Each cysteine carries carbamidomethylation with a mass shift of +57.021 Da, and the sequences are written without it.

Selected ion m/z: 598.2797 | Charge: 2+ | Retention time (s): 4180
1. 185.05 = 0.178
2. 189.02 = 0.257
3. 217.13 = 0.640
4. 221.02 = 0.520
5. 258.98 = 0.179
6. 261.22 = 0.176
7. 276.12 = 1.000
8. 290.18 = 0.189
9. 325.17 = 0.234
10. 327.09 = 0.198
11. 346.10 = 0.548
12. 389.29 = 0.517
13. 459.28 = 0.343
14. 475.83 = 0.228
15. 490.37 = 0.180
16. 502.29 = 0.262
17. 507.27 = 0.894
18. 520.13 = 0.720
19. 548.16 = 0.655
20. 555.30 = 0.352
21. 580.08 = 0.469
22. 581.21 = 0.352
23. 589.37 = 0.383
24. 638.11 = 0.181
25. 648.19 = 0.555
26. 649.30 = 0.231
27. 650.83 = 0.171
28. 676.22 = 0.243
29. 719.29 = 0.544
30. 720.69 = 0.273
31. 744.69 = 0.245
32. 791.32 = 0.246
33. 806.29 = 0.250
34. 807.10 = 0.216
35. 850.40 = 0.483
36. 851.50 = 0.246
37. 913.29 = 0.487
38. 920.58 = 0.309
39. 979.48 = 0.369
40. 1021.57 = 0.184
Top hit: SEEMAQMITR (99%)
Modified residues: none; Formula: C47H82N14O18S2; Error: +6.3 ppm; Explained intensity: 62%; Bonds covered: 8 of 9; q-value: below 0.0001; Protein's organism: Escherichia coli; Observed mass: 1194.545 Da; Order taken from the database: S1-E2
Identified fragments: [(276.12, "y2"), (520.13, "y4"), (548.16, "b5"), (217.13, "b2"), (648.19, "y5"), (346.10, "b3"), (719.29, "y6"), (389.29, "y3"), (850.40, "y7"), (589.37, "precursor-H2O++"), (979.48, "y8"), (459.28, "b4-H2O"), (920.58, "b8"), (502.29, "y4-H2O"), (189.02, "a2"), (851.50, "y7 iso1"), (676.22, "b6"), (325.17, "y5++"), (649.30, "y5 iso1"), (1021.57, "b9"), (490.37, "y8++"), (258.98, "y2-NH3")]

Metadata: The biological material was derived from Escherichia coli. Sample details: material: cells. The digestion used trypsin. The mass spectrometer used was LTQ Orbitrap Elite, with CID as the fragmentation method. MS2 resolution: low (0.5 m/z tolerance).